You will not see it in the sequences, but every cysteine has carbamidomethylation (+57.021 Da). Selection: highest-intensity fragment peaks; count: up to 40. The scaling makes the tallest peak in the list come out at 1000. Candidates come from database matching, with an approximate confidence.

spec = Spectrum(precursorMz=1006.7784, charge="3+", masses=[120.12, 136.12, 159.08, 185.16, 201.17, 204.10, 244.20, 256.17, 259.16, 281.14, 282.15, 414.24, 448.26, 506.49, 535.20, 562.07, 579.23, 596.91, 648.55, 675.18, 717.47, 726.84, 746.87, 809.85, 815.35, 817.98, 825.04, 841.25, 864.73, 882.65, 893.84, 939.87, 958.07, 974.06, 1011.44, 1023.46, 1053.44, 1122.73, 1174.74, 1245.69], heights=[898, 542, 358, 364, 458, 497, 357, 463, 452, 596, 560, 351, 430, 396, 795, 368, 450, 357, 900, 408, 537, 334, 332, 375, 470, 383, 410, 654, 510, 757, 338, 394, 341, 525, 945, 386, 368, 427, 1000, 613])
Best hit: no confident match
Observed mass: 3017.313 Da

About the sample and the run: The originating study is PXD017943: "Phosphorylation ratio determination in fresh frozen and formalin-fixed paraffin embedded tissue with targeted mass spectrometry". The biological source of the sample is Homo sapiens. The experiment used Orbitrap Fusion Lumos as its mass spectrometer. Low-resolution MS/MS; allow 0.5 m/z on fragment masses.